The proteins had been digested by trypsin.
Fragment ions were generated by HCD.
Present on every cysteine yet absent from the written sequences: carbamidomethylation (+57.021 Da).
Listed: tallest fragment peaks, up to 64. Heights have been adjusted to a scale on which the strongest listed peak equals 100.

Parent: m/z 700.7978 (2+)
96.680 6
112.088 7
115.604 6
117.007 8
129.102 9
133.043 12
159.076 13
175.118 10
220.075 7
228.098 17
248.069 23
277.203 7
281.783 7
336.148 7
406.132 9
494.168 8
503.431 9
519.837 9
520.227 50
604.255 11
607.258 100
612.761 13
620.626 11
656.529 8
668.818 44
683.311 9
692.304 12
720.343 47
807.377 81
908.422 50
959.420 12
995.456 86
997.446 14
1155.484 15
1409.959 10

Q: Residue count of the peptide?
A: It has 13 residues.

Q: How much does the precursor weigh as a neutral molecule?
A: The expression (m/z − 1.00728) × 2 evaluates to 1399.581 Da.

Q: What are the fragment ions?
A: y5 (607.258), y9 (995.456), y7 (807.377), y4 (520.227), y8 (908.422), y6 (720.343), SC internal (248.069), b3-H2O (228.098), y10 (1155.484), y11-H2O++ (612.761), b2 (159.076), imm(C(cam)) (133.043), y1 (175.118), SC-CO internal (220.075), imm(R-NH3) (112.088)

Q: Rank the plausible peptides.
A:
* ASSCSTSLSGCQR - 99%

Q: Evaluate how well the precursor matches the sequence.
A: From the calculated m/z, 700.7983, an error of -0.7 ppm follows.